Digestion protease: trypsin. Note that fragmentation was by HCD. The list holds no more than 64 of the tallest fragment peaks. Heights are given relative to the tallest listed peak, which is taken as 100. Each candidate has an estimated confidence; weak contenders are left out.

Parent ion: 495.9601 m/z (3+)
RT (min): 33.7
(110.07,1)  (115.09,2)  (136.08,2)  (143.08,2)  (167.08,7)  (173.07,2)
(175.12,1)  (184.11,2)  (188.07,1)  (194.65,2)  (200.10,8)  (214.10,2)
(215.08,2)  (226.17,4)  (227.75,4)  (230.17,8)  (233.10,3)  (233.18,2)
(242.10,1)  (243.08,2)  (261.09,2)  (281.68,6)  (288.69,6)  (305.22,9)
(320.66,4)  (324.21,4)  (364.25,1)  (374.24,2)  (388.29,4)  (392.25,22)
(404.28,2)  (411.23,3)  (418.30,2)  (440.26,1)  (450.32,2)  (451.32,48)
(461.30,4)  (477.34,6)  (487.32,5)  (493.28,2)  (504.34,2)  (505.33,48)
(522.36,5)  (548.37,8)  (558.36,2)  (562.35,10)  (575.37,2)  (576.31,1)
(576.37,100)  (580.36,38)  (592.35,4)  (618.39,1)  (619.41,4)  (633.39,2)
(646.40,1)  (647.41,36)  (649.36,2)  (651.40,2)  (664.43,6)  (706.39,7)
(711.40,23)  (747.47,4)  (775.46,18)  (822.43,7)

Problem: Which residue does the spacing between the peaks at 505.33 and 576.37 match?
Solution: With a residue mass of 71.04, alanine (A) matches the gap of 71.04.

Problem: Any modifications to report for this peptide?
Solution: Yes, it has a TMTpro tag on the N-terminus and a TMTpro tag on K8.

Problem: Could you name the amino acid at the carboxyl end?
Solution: Lysine (K)

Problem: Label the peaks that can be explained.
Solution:
115.09  internal-AA-CO
143.08  internal-AA
200.10  internal-AQ
226.17  y1++
233.10  internal-ME-CO
243.08  internal-ME-H2O
261.09  internal-ME
281.68  y2-H2O++
305.22  intact tag
364.25  a1+
392.25  b1+
411.23  y4-H2O++
451.32  y1+
477.34  a2+
487.32  b2-H2O+
505.33  b2+
548.37  a3+
558.36  b3-H2O+
562.35  y2-H2O+
576.37  b3+
580.36  y2+
619.41  a4+
647.41  b4+
711.40  y3+
747.47  a5+
775.46  b5+
822.43  y4-NH3+

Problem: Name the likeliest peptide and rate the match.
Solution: [+304.2071]-SLAAQMEK[+304.2071] (99%)

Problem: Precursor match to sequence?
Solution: Error in ppm: +4.5 (calculated m/z 495.9579).

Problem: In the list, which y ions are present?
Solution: y1, y2 and y3.

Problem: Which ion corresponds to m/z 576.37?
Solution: That's b3+ at m/z 576.37, in other words the first 3 residues (SLA), charge 1+.

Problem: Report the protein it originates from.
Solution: CWF19-like protein 2 (CWF19L2, Q2TBE0), residues 667 to 674.